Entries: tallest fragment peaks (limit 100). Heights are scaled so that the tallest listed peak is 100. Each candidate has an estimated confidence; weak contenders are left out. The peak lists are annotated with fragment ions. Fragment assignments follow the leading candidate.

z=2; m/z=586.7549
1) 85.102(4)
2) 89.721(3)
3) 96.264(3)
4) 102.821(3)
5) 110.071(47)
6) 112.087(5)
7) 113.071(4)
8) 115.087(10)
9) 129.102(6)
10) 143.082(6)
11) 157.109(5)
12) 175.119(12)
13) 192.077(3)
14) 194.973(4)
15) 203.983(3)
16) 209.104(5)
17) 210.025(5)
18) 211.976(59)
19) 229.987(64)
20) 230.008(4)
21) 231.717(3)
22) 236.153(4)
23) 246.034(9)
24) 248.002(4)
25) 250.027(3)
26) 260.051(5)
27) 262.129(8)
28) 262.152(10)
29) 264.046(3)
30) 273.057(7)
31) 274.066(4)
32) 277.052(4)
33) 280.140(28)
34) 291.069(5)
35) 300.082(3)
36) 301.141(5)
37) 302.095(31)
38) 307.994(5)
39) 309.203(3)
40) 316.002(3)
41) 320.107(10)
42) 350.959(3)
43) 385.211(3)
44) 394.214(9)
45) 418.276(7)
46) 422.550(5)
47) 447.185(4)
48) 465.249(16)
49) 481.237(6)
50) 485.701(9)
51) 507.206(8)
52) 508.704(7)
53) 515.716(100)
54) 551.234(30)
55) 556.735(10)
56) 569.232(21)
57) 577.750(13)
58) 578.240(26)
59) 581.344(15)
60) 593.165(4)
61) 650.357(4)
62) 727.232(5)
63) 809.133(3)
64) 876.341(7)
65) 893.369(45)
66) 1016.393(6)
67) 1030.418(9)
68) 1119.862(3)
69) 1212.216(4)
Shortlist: no peptide assigned

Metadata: The study's record names Homo sapiens and Mus musculus. Peptides were produced with trypsin as the protease. The measurements were made on Q Exactive.